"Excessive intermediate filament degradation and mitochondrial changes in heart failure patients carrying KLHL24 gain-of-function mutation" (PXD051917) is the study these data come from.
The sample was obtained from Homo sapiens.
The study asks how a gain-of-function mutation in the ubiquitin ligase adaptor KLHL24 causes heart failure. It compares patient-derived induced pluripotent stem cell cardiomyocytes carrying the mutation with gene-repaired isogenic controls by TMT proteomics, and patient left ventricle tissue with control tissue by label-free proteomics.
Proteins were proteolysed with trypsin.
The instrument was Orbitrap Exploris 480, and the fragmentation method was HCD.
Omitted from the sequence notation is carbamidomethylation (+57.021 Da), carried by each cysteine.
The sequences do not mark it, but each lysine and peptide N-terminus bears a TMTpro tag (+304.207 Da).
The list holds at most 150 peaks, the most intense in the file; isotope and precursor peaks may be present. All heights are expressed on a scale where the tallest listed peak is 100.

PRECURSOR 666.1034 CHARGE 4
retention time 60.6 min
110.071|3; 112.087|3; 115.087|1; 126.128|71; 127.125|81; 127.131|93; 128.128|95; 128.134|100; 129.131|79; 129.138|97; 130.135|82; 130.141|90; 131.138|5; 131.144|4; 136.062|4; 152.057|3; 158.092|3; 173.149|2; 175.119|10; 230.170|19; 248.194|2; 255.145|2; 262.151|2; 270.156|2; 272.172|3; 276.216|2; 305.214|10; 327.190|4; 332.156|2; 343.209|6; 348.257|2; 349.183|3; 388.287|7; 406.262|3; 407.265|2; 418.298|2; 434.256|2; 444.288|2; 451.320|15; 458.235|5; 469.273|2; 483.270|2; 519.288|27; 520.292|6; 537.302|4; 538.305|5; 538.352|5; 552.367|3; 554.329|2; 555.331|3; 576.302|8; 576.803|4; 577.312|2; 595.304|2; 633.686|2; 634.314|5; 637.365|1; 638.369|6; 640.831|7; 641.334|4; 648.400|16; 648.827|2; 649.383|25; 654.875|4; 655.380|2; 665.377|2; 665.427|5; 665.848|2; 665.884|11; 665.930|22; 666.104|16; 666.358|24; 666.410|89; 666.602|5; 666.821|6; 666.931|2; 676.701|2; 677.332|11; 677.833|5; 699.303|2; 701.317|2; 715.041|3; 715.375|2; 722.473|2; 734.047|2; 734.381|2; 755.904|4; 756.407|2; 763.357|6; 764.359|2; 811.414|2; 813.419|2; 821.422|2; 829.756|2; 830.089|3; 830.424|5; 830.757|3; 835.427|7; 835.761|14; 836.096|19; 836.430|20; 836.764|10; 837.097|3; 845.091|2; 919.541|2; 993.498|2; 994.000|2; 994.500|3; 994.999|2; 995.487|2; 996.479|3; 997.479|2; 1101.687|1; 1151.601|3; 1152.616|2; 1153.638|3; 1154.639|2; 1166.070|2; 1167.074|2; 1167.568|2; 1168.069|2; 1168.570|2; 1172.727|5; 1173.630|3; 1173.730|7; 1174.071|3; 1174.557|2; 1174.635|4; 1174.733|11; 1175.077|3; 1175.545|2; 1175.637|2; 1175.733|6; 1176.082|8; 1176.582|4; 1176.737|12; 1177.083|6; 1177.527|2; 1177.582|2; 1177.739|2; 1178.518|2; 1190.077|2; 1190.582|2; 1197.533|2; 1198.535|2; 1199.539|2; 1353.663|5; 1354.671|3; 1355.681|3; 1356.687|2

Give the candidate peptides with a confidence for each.
RSQTSTADSDLKEDGISSR
ID confidence: high

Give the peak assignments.
112.087 = immonium R-NH3, 126.128 = reporter, 127.125 = reporter, 127.131 = reporter, 128.128 = reporter, 128.134 = reporter, 129.131 = reporter, 129.138 = reporter, 130.135 = reporter, 130.141 = reporter, 131.138 = reporter, 131.144 = reporter, 158.092 = y1-NH3, 175.119 = y1, 262.151 = y2, 305.214 = tag ion, 332.156 = y3-NH3, 349.183 = y3, 483.270 = b6++, 519.288 = y5, 520.292 = y5 M+1, 576.302 = b8++, 576.803 = b8++ M+1, 633.686 = b12+++, 634.314 = y6, 654.875 = y9++, 655.380 = y9++ M+1, 666.104 = p++++, 666.358 = p++++ M+1, 666.602 = p++++ M+2, 676.701 = b13+++, 677.332 = b10++, 677.833 = b10++ M+1, 715.041 = b14+++, 715.375 = b14+++ M+1, 734.047 = b15+++, 734.381 = b15+++ M+1, 755.904 = y11++, 756.407 = y11++ M+1, 763.357 = y7, 764.359 = y7 M+1, 813.419 = y12++, 993.498 = y16++, 994.000 = y16++ M+1, 994.500 = y16++ M+2, 994.999 = y16++ M+3, 1151.601 = b8, 1353.663 = b10, 1354.671 = b10 M+1, 1355.681 = b10 M+2, 1356.687 = b10 M+3

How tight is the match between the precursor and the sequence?
The calculated m/z is 666.1038, so the error is -0.7 ppm.

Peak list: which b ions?
b6, b8, b10, b12, b13, b14 and b15.

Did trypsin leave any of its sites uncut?
Missed cleavages: 2; C-terminal to R1 and K12.